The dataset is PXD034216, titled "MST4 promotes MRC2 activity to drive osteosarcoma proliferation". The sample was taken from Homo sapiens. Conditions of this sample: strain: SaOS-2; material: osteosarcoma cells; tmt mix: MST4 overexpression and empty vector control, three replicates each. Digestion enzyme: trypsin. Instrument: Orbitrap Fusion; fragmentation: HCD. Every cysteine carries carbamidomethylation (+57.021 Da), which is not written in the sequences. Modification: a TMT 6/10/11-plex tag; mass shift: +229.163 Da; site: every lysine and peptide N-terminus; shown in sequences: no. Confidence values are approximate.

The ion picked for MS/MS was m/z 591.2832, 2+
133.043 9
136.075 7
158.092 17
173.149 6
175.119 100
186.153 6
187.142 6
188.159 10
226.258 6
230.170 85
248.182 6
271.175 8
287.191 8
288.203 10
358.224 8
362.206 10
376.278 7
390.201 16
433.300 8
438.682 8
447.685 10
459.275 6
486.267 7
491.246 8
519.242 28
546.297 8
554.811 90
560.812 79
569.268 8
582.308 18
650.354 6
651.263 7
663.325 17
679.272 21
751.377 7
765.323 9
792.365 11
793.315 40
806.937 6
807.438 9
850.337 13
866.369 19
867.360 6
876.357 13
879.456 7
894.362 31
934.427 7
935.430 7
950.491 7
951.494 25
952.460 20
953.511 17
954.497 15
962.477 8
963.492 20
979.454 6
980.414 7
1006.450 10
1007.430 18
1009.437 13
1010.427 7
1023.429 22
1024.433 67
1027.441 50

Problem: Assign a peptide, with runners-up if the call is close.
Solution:
#1 CECNTIR, confident

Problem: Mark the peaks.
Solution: 175.119: y1, 288.203: y2, 663.325: y5, 792.365: y6, 390.201: b1, 519.242: b2, 679.272: b3, 793.315: b4, 894.362: b5, 158.092: y1-NH3, 271.175: y2-NH3, 486.267: y4-NH3, 876.357: b5-H2O, 362.206: a1, 491.246: a2, 765.323: a4, 866.369: a5, 133.043: immonium C(cam), 230.170: tag ion